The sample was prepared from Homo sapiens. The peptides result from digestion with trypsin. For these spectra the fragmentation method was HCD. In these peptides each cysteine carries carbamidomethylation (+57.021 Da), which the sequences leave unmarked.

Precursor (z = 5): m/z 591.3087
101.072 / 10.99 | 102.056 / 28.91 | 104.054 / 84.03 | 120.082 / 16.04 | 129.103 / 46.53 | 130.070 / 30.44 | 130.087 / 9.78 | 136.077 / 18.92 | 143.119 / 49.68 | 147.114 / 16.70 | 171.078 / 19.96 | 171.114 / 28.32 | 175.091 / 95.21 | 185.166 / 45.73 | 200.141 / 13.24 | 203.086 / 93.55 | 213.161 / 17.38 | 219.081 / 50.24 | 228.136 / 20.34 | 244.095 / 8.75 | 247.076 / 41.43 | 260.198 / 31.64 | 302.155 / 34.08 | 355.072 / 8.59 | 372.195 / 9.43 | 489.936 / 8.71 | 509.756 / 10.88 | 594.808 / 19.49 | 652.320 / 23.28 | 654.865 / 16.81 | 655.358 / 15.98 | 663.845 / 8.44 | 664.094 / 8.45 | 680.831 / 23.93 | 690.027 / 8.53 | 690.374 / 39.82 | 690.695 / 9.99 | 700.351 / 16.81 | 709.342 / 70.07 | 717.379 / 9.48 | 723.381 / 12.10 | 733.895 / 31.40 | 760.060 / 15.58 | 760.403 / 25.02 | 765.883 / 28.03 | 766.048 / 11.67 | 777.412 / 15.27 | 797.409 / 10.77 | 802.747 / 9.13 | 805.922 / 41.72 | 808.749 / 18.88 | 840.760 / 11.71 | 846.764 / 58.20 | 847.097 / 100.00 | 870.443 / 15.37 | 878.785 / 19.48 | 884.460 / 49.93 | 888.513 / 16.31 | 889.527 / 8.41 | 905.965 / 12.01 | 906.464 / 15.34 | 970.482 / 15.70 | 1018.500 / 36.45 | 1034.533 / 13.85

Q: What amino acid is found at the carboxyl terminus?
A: K, lysine.

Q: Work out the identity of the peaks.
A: y1 at 147.114, y2 at 260.198, y7 at 888.513, y10++ at 654.865, y11++ at 690.374, y12++ at 733.895, y13++ at 777.412, y14++ at 805.922, y15++ at 870.443, y16++ at 905.965, y17++ at 970.482, y18++ at 1034.533, y18+++ at 690.027, y21+++ at 808.749, y22+++ at 846.764, y23+++ at 884.460, b2 at 203.086, b3 at 302.155, b13++ at 700.351, y1-H2O at 129.103, y1-NH3 at 130.087, y6-NH3++ at 372.195, y14-NH3++ at 797.409, a2 at 175.091, int. AV-CO at 143.119, int. AV at 171.114, int. VL-CO at 185.166, int. LN-CO at 200.141, int. VL at 213.161, int. LN at 228.136, int. NE at 244.095, imm Q at 101.072, imm E at 102.056, imm M at 104.054, imm Y at 136.077, y22+++ isotope at 847.097, y16++ isotope at 906.464

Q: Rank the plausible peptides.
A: MAVLNEQVKEAEGSSAEYKKEIEELK [confident, 99%]

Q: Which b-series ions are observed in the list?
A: b2, b3 and b13.

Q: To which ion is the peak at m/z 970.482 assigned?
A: m/z: 970.482 | Ion: y17++ | Description: the last 17 residues (EAEGSSAEYKKEIEELK), charge 2+

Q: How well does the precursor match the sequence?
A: +9.3 ppm, based on a calculated m/z of 591.3032.